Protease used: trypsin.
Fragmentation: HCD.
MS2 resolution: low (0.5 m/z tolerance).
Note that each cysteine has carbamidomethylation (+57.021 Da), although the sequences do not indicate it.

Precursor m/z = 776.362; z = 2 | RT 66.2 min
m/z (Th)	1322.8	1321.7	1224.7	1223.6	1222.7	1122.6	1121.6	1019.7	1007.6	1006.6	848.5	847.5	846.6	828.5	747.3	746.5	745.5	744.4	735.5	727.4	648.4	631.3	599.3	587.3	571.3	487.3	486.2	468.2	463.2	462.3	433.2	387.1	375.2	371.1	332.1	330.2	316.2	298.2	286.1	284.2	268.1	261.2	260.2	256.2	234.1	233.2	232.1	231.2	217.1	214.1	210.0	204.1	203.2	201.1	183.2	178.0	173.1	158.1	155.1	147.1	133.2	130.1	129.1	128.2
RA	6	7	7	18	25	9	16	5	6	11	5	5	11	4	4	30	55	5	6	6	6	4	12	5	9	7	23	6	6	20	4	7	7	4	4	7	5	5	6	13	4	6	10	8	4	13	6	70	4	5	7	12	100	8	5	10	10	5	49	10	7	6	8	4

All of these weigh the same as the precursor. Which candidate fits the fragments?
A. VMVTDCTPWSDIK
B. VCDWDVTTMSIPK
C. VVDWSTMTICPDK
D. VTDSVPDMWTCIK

VMVTDCTPWSDIK, listed as A.

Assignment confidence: 0.99
What each peak is:
* 129.1 = y1-18
* 147.1 = y1
* 203.2 = a2
* 214.1 = b2-17
* 231.2 = b2
* 260.2 = y2
* 330.2 = b3
* 462.3 = y4
* 463.2 = y4 M+1
* 631.3 = y5-17
* 648.4 = y5
* 745.5 = y6
* 746.5 = y6 M+1
* 828.5 = y7-18
* 846.6 = y7
* 847.5 = y7 M+1
* 1006.6 = y8
* 1007.6 = y8 M+1
* 1121.6 = y9
* 1122.6 = y9 M+1
* 1222.7 = y10
* 1223.6 = y10 M+1
* 1321.7 = y11
* 1322.8 = y11 M+1